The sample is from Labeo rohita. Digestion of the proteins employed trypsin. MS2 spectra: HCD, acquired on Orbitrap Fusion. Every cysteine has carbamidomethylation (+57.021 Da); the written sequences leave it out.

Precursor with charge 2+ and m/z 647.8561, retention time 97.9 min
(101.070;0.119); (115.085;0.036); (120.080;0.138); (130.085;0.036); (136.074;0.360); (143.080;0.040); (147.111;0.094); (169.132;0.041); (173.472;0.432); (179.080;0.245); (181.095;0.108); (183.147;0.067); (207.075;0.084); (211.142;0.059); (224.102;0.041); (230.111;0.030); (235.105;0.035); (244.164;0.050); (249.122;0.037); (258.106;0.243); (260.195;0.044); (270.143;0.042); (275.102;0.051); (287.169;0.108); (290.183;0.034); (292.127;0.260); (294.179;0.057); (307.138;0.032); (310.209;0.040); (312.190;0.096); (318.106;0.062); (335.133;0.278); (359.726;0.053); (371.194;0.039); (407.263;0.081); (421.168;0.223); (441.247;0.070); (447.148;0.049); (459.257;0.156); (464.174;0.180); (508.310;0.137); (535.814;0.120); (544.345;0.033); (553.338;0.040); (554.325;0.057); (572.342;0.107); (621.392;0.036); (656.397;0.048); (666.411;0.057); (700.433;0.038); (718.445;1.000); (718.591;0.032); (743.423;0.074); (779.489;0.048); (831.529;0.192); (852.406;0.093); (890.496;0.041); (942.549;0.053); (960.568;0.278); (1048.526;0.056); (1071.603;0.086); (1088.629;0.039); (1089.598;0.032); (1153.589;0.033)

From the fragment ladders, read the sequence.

The precursor is at m/z 647.8561, its charge is 2+, and its neutral mass is 1293.698 Da.

In the y series, reading runs from the C-terminus and begins at water plus a proton (19.018):
y1 147.111: +128.093 = K
y2 260.195: +113.084 = L/I
y3 407.263: +147.068 = F
y4 508.310: +101.047 = T
y5 621.392: +113.082 = L/I
y6 718.445: +97.053 = P
y7 831.529: +113.084 = L/I
y8 960.568: +129.039 = E
y9 1088.629: +128.061 = Q
The whole peptide (MH+) lies 206.08 above the last y ion, matching Y with the terminal +43.01

From a start of one proton (1.007), the b ions read from the N-terminal end:
b1 207.075: +206.068 = Y with the terminal +43.01
b2 335.133: +128.058 = Q
b3 464.174: +129.041 = E

Spectrum assigned to [Carbamyl]-YQEIPLTFIK (calc. 1293.697 Da). Telling L from I takes more than these masses.

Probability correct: 0.85
Fragment assignments:
* 101.070 = immonium Q
* 120.080 = immonium F
* 130.085 = y(1)-NH3
* 136.074 = immonium Y
* 147.111 = y(1)
* 179.080 = a(1)
* 183.147 = int. IP-CO
* 207.075 = b(1)
* 211.142 = int. IP
* 230.111 = int. QE-CO
* 249.122 = int. TF
* 258.106 = int. QE
* 260.195 = y(2)
* 294.179 = int. PLT-H2O
* 307.138 = a(2)
* 312.190 = int. PLT
* 318.106 = b(2)-NH3
* 335.133 = b(2)
* 359.726 = y(6)^2+
* 407.263 = y(3)
* 447.148 = b(3)-NH3
* 459.257 = int. PLTF
* 464.174 = b(3)
* 508.310 = y(4)
* 535.814 = y(9)-H2O^2+
* 572.342 = int. PLTFI
* 621.392 = y(5)
* 700.433 = y(6)-H2O
* 718.445 = y(6)
* 831.529 = y(7)
* 960.568 = y(8)
* 1071.603 = y(9)-NH3
* 1088.629 = y(9)